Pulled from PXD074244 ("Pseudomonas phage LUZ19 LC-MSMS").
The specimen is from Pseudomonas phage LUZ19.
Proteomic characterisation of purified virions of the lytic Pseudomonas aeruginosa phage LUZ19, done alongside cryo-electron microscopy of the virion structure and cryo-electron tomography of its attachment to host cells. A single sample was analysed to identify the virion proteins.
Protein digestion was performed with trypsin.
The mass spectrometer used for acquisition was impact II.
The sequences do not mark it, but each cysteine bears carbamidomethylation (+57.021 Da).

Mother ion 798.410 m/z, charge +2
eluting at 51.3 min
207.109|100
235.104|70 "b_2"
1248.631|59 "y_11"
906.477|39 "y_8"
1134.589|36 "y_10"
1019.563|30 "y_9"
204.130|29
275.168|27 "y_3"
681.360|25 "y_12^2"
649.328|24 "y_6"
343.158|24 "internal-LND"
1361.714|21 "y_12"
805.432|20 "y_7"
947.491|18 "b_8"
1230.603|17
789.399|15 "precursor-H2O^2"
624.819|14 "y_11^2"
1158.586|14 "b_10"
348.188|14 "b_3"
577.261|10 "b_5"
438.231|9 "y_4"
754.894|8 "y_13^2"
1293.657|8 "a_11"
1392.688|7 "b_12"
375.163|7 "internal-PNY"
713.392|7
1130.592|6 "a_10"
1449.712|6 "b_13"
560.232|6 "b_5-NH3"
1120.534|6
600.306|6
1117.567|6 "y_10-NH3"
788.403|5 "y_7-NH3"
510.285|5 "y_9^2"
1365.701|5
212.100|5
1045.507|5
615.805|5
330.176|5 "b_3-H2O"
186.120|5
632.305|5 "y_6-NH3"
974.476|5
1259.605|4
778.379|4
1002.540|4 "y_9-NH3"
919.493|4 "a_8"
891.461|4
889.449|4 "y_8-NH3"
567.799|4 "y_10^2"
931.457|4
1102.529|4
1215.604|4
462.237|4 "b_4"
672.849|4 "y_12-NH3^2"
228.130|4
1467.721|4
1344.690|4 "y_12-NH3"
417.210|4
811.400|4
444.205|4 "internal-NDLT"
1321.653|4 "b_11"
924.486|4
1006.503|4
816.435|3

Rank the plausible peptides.
#1 SFLNDLTRPNYAGK (confidence 0.99)